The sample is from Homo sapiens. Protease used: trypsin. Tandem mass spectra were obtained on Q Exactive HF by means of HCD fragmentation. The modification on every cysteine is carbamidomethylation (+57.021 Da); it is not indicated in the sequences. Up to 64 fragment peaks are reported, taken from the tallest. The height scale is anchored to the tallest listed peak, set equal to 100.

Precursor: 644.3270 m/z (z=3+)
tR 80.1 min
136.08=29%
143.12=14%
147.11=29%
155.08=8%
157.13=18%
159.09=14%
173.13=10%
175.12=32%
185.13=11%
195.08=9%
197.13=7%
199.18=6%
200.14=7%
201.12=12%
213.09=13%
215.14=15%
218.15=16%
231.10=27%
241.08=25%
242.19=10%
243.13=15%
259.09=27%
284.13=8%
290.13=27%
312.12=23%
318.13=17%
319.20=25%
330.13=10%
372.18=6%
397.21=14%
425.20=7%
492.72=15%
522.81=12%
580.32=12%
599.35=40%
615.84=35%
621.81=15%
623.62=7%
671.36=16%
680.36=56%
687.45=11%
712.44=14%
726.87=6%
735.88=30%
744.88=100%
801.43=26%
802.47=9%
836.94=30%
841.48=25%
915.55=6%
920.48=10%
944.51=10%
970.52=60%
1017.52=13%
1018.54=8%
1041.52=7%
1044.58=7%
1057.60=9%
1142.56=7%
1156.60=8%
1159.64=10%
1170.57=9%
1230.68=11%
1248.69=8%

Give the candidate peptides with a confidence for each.
EEALEEADELDRLVTAK (0.99)

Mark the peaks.
147.11 y1; 157.13 internal AL-CO; 185.13 internal AL; 200.14 y2-H2O; 201.12 y2-NH3; 215.14 internal LE-CO; 218.15 y2; 231.10 a2; 241.08 b2-H2O; 243.13 internal LE; 259.09 b2; 312.12 b3-H2O; 319.20 y3; 330.13 b3; 372.18 internal LEE; 425.20 b4-H2O; 522.81 y9++; 580.32 y10++; 615.84 y11++; 671.36 y12-H2O++; 680.36 y12++; 687.45 y6; 735.88 y13-H2O++; 744.88 y13++; 801.43 y14++; 802.47 y7; 836.94 y15++; 1159.64 y10; 1230.68 y11

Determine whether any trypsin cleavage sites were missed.
Yes, 1: after R12.

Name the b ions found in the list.
b2 and b3.